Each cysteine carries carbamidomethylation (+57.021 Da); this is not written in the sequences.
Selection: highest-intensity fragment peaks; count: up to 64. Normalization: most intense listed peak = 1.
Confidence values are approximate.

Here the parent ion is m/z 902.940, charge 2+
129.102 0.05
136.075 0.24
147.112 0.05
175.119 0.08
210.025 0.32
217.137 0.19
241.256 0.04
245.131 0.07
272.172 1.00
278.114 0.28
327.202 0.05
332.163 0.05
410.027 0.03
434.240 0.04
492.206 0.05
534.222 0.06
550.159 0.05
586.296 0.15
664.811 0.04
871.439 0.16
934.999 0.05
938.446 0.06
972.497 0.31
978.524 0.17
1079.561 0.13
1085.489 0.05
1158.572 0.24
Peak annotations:
y1	175.12
y2	272.17
y5	586.30
y7	871.44
y8	972.50
y9	1158.57
b2	245.13
b3	332.16
b5	534.22
a2	217.14
Peptide matches:
1) MLSSDLWTWVQADPR | 99%
Modified residues: none
Elemental formula: C81H121N21O24S
Calculated mass: 1803.8614 Da
Bond coverage: 9 of 14
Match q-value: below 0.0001
Organism: Caenorhabditis elegans
Measured neutral mass: 1803.865 Da
Residues the ladder does not order: M1-L2, S4-D5, W9-V10, Q11-D13

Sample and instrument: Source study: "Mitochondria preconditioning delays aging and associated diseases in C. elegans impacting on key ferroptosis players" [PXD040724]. Sample origin: Caenorhabditis elegans. Sample conditions: material: whole worms; extract: tryptic digest of worm lysate. Digest: trypsin. Data acquired on Q Exactive.